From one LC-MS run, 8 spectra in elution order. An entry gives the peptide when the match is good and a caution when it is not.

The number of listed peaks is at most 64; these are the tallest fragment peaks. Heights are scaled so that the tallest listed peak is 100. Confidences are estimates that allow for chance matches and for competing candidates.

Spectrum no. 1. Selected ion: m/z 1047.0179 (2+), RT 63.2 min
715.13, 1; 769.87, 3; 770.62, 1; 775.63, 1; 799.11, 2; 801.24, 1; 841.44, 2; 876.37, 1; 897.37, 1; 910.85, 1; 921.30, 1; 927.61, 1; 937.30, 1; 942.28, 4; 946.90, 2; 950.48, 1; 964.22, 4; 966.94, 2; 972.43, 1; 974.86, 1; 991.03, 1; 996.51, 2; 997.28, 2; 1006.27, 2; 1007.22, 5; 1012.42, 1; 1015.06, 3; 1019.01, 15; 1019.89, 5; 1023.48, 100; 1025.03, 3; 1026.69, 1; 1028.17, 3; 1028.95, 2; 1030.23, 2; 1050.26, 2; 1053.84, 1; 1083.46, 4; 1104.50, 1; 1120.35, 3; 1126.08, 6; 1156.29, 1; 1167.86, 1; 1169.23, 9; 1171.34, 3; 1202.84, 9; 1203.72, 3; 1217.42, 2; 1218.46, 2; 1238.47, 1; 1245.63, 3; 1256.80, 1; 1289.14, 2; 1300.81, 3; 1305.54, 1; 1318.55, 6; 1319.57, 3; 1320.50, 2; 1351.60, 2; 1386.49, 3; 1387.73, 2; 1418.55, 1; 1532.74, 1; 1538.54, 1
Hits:
- VAEFNN[Deamidated]VTPLSEEEVTSVK - 60%
- VAEFN[Deamidated]NVTPLSEEEVTSVK - 15%
- anything else - 25%
Measured neutral mass: 2092.021 Da
Peak identities for the leading candidate:
1007.22,y9
1120.35,y10
1217.42,y11
1318.55,y12
1319.57,y12 M+1

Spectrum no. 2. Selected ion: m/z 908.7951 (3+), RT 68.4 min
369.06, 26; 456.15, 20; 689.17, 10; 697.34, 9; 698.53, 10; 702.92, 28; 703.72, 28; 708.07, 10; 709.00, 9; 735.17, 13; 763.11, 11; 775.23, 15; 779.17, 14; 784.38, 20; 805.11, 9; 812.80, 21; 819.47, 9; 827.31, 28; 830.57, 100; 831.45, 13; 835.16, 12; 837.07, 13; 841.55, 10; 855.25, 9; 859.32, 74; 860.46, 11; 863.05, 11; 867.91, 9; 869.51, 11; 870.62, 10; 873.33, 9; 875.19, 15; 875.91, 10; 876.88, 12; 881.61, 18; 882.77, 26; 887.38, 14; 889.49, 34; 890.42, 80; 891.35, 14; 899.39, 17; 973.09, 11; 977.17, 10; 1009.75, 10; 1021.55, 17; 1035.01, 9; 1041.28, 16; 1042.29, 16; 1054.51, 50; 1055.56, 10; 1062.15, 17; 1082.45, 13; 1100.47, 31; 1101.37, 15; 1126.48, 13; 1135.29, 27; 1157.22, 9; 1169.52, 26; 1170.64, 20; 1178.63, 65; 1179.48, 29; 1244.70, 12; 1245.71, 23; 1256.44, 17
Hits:
- VASSSQELAQVGPAAMLN[Deamidated]GQSLQSPPR - 40%
- anything else - 60%
Measured neutral mass: 2723.363 Da
Peak identities:
369.06,y3
456.15,y4
689.17,b7
697.34,y6
784.38,y7 or y15²⁺
812.80,y16²⁺
855.25,b9-H2O
869.51,b18-H2O²⁺
873.33,b9
1082.45,b11-H2O
1100.47,b11
1101.37,b11 M+1
1135.29,b23²⁺
1178.63,b24²⁺

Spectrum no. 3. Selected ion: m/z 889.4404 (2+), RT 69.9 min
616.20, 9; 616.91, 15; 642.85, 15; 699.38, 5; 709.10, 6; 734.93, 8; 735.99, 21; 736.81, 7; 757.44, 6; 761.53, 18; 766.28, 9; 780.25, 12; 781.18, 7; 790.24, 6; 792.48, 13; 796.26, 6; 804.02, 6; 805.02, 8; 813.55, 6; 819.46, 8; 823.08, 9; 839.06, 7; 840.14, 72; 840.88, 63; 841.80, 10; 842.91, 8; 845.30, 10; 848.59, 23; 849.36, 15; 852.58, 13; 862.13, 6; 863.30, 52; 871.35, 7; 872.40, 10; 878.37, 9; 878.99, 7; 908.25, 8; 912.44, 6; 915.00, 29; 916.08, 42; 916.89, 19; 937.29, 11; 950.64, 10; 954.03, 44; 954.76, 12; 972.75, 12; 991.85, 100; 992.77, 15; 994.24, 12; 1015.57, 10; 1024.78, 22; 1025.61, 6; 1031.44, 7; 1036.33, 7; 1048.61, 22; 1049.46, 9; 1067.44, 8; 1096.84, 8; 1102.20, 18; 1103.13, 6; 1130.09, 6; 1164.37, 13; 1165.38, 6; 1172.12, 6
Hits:
- GVDTAAVGAVFDISNADR - 30%
- anything else - 70%
Measured neutral mass: 1776.866 Da
Peak identities:
790.24,y7
937.29,y8
1164.37,y11
1165.38,y11 M+1

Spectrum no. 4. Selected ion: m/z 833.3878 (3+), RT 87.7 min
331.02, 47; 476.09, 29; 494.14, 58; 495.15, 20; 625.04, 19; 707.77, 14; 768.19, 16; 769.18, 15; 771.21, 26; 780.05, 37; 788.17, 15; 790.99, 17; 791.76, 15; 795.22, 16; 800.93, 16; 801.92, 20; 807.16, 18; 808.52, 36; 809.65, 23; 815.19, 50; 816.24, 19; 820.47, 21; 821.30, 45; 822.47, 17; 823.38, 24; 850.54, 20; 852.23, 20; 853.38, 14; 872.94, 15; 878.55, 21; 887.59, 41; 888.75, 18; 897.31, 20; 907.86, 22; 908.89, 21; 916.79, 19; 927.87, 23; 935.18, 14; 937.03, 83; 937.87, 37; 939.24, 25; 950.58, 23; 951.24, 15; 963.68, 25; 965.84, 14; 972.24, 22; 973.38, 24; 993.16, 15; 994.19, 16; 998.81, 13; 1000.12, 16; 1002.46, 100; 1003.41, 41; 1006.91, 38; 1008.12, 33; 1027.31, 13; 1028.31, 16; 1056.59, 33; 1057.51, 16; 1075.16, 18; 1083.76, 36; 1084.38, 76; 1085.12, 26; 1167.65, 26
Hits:
- QWQPDIEWAEQFSGAVMYPSK selected as M+1 - 80%
- anything else - 20%
Measured neutral mass: 2497.142 Da (M+1 peak)
Peak identities:
331.02,y3
476.09,y4-H2O
494.14,y4
495.15,y4 M+1
625.04,y5
707.77,y13²⁺
768.19,b6
780.05,b12²⁺
795.22,y7
800.93,y14²⁺
823.38,b13²⁺
852.23,y8
853.38,y8 M+1
887.59,b15²⁺
897.31,b7
937.03,b16²⁺
939.24,y9
1002.46,b17²⁺
1028.31,y18²⁺
1084.38,b18²⁺

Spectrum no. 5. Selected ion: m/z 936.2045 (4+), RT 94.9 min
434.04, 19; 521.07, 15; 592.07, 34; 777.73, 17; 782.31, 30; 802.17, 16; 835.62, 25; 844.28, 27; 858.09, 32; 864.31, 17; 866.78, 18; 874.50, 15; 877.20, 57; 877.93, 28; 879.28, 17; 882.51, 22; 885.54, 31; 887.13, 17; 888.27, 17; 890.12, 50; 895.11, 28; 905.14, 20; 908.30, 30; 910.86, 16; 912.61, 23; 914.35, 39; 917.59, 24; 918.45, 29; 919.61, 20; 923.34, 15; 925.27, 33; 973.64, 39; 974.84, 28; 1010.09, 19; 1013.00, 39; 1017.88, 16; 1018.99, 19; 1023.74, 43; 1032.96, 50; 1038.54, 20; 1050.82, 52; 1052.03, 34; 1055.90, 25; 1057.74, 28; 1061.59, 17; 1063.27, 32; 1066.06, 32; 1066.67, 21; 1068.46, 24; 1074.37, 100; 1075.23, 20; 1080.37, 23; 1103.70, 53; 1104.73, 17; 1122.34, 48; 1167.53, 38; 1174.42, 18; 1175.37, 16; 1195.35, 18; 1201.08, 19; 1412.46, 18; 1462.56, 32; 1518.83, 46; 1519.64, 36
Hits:
- GPENKDPQTESQQLEAKAATPPNPSNPADSAGNLVAP selected as M+1 - 30%
- anything else - 70%
Measured neutral mass: 3740.789 Da (M+1 peak)
Peak identities:
434.04,b8²⁺
877.20,b16²⁺
914.35,y10
1068.46,a10

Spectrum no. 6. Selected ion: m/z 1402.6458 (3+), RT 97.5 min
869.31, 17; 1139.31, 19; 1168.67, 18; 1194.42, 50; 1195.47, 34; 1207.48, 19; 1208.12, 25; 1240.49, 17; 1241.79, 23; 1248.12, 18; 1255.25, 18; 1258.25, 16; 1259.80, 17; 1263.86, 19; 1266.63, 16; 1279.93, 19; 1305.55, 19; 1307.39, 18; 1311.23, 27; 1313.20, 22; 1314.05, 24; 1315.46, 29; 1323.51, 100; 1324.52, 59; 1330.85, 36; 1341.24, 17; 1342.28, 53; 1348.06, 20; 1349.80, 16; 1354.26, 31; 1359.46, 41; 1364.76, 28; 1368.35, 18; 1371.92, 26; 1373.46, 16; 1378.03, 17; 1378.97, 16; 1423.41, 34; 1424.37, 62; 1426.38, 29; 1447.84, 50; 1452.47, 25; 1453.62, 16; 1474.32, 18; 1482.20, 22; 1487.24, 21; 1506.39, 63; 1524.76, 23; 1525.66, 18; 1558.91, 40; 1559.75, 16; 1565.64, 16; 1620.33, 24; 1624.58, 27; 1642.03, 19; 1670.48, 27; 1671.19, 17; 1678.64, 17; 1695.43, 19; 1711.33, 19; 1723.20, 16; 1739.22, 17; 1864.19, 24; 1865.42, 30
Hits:
- DYWTYHGSFTTPPCEECIVWLLLKEPMTVSSDQMAK - 90%
Monoisotopic mass: 4204.9294 Da
Measured neutral mass: 4204.916 Da
Residues whose order the peaks leave open: D1-W3, T4-Y5, H6-T10, P12-L23, P26-A35
Peak identities:
1139.31,b9-H2O
1194.42,y11
1195.47,y11 M+1
1240.49,b10-H2O
1248.12,y33³⁺
1258.25,b10
1305.55,y12-H2O
1323.51,y12
1324.52,y12 M+1
1354.26,b35³⁺
1359.46,b11
1378.03,b23²⁺
1424.37,y25²⁺
1506.39,b25²⁺
1671.19,b28²⁺ or y30²⁺
1739.22,y31²⁺

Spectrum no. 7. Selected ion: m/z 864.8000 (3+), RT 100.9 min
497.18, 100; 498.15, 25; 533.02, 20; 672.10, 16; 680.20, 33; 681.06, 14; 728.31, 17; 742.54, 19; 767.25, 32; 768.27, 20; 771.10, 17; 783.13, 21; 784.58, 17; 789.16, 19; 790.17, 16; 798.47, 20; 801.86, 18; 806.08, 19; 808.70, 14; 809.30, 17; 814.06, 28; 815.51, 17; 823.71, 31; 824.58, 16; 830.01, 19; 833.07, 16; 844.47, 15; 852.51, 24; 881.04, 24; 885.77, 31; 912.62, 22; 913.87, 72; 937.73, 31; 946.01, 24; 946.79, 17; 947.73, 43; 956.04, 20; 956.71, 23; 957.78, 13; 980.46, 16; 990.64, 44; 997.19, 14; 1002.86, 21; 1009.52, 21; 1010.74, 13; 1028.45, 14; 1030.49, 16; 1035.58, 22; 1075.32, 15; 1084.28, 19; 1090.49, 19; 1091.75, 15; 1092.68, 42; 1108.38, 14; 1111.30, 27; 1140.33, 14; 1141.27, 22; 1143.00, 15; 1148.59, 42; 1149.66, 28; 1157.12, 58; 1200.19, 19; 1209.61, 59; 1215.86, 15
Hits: none found
Measured neutral mass: 2591.378 Da

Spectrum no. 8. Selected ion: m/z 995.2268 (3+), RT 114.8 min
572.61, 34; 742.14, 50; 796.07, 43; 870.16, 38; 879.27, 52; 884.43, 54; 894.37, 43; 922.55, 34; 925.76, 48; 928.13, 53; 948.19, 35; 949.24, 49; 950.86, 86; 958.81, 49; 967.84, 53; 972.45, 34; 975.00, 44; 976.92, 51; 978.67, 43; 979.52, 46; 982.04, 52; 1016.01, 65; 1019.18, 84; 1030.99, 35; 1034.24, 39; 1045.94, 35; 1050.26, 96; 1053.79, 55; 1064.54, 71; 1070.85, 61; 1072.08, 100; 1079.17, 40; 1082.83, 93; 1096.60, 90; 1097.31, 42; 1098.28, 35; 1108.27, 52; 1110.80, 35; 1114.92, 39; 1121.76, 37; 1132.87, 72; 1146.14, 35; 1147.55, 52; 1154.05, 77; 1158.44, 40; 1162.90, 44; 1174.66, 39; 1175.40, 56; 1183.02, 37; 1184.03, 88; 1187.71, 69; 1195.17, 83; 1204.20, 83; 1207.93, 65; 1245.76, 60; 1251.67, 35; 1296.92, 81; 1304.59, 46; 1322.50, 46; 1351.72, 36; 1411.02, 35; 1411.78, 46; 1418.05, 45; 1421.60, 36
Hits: not identified
Measured neutral mass: 2982.659 Da

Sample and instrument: Cleaved with trypsin. Fragmented using CID. Fragment m/z values are accurate only to about 0.5.